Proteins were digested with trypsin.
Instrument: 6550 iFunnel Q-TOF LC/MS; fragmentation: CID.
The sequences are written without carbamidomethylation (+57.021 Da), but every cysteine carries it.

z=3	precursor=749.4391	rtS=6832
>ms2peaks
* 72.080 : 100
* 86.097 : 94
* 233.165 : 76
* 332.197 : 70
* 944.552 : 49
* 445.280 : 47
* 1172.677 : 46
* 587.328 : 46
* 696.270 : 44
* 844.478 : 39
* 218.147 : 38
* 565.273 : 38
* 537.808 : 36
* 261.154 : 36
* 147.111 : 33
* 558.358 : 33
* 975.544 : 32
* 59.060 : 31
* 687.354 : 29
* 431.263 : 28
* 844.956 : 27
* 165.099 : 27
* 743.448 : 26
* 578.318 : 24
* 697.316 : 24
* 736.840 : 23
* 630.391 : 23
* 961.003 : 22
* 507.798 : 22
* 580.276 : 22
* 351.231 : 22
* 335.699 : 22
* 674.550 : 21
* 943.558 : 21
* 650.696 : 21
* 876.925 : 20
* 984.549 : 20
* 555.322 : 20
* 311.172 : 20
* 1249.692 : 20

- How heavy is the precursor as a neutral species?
  With 1.00728 as the proton mass, (m/z − 1.00728) × 3 = 2245.295 Da.

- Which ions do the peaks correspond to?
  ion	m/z
y1 +K	147.11
y2 +A	218.15
y4 +IN	445.28
y5 +L	558.36
y7 +NA	743.45
y8 +T	844.48
y9 +V	943.56
y10^2 +A	507.80
y12 +GT	1172.68
b3 +LFA	332.20
b4 +V	431.26
b10	975.54
y12-NH3^2	578.32
y21-H2O^2	984.55
a2	233.17
Imm-V	72.08
Imm-L/I	86.10

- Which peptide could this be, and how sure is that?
  1. LFAVGTVSSLVGTAVTNALINAK (0.90)

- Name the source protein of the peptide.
  Protein RETICULATA-RELATED 4 (L484_015316, W9RR31, Morus notabilis), residues 280 to 302.

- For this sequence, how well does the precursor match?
  The theoretical value, m/z 749.4300, yields a relative error of +12.1 ppm.

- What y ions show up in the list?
  y1, y2, y4, y5, y7, y8, y9, y10 and y12.